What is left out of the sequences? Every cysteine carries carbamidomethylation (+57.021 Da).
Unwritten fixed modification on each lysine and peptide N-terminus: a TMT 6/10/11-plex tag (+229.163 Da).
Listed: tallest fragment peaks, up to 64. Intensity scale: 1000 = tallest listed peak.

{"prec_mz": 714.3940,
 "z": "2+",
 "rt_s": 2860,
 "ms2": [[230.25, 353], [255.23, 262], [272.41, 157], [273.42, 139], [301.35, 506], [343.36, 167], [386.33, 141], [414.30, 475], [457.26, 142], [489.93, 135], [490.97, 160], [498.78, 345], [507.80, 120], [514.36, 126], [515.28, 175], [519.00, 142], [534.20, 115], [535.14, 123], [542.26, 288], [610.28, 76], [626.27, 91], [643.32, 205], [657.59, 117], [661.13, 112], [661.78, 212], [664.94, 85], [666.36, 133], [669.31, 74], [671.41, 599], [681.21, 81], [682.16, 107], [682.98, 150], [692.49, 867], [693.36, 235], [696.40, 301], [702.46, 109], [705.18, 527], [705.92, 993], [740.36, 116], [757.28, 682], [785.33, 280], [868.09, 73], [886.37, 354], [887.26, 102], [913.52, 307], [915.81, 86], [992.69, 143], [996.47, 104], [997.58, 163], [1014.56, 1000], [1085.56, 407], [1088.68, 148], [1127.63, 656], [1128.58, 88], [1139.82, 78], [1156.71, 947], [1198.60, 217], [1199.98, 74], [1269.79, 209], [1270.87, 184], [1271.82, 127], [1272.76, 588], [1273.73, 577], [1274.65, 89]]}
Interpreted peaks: 255.23 is y2-NH3, 301.35 is b1, 343.36 is y3, 386.33 is a2, 414.30 is y4 or b2, 507.80 is y9^2+, 514.36 is a3, 515.28 is y5, 542.26 is b3, 643.32 is y6 or a4, 671.41 is b4, 705.18 is precursor-H2O^2+, 740.36 is y7-NH3, 757.28 is y7, 785.33 is b5, 886.37 is y8, 887.26 is y8 isotope, 913.52 is b6, 996.47 is y9-H2O or b7-H2O, 997.58 is b7-NH3 or y9-NH3, 1014.56 is y9, 1085.56 is b8, 1127.63 is y10, 1128.58 is y10 isotope, 1156.71 is b9
Assignment: ALQENQTAAPR, probability 0.99
PTMs: only the fixed ones; Formula: C57[13C]4H103N18[15N]O20; Theoretical neutral mass: 1426.7731 Da; Error: +0.2 ppm; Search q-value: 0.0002; Protein: Nuclear cap-binding protein subunit 1 (PAPYR_10227, A0ABQ8U6I2); Neutral mass: 1426.773 Da; Order taken from the database: T7-A8, P10-R11

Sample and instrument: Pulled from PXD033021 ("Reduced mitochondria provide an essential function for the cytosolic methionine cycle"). The sample was prepared from Paratrimastix pyriformis. Digestion was done with trypsin. The peptide ions were fragmented by CID; the mass spectrometer was Orbitrap Fusion. Expect fragment mass errors of up to 0.5 m/z.